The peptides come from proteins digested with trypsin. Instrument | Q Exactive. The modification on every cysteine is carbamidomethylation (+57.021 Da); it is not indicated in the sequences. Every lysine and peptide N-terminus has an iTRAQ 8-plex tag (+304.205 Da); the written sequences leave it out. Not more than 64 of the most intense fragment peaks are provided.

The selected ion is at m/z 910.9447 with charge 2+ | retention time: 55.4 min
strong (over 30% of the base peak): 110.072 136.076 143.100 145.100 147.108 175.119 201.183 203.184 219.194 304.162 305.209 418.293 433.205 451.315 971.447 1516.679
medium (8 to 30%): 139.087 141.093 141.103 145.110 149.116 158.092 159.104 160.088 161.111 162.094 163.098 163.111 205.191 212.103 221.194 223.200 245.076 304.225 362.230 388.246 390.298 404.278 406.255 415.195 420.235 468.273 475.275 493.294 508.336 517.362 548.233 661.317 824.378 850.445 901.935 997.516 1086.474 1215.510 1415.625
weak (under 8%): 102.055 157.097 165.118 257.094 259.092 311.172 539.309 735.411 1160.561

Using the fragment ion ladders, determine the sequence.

From precursor m/z 910.9447 and charge 2+, the neutral mass comes to 1819.875 Da.

y ions in order from the C-terminus, measured from water plus a proton (19.018):
y1 175.119: +156.101 = R
y2 304.162: +129.043 = E
y3 433.205: +129.043 = E
y4 548.233: +115.028 = D
y5 661.317: +113.084 = L/I
y6 824.378: +163.061 = Y
y7 971.447: +147.069 = F
y8 1086.474: +115.027 = D
y9 1215.510: +129.036 = E
y11 1415.625: +200.115 = maybe L/I + S, or T + V; order not shown
What is left from the last y ion to MH+: 405.26 = T with the terminal +304.21

b ions read from the N-terminal end; the starting point is a proton (1.007):
b1 406.255: +405.248 = T with the terminal +304.21
b2 493.294: +87.039 = S
b4 735.411: +242.117 = maybe E + L/I, or N + Q; order not shown
b5 850.445: +115.034 = D
b6 997.516: +147.071 = F
b7 1160.561: +163.045 = Y

The complement of y 1215.510 lies 113.09 from b 493.294: L/I

Match: TSLEDFYLDEER, calculated mass 1819.878 Da. Telling L from I takes more than these masses.

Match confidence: very strong
Marked peaks:
mz,ion
175.12,y1
304.16,y2
433.21,y3
548.23,y4
661.32,y5
824.38,y6
971.45,y7
1086.47,y8
1215.51,y9
1415.63,y11
406.26,b1
493.29,b2
735.41,b4
850.45,b5
997.52,b6
1160.56,b7
158.09,y1-NH3
415.20,y3-H2O
475.28,b2-H2O
901.94,precursor-H2O²⁺
102.06,Imm-E
136.08,Imm-Y